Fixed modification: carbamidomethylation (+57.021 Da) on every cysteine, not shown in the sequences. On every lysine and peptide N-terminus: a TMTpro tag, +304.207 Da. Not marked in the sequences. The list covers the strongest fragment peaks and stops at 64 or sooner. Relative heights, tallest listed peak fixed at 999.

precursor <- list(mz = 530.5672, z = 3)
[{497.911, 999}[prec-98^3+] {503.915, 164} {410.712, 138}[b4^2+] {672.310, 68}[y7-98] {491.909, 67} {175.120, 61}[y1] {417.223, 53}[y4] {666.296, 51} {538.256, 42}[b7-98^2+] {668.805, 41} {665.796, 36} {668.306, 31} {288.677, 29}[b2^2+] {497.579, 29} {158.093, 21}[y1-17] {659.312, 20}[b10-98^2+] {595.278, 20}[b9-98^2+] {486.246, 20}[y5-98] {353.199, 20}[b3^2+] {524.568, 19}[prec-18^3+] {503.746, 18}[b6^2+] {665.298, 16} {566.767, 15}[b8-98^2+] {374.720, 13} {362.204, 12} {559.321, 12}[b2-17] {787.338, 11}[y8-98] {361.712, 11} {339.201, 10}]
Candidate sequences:
* RDEDGES[+79.9663]GGQR [confident]
Chemical formula: C52[13C]7H98N19[15N]2O28P | Calculated mass: 1588.6803 Da | Precursor error: -0.4 ppm | Matched intensity: 77% | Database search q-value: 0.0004 | From protein: Band 4.1-like protein 1 (EPB41L1, Q9H4G0) | Protein positions: 455-465 | Protein's organism: Homo sapiens | Order not shown by the fragments: R1-D2, G5-E6, G8-Q10

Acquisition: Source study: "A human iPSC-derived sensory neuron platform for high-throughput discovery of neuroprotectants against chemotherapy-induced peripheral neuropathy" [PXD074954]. The analysed material came from Homo sapiens. Conditions of this sample: run type: fraction series; extract: Fe-NTA phosphopeptide enrichment; fraction: 17. Digestion: trypsin. Mass spectrometer: Orbitrap Ascend. Fragmentation method: HCD.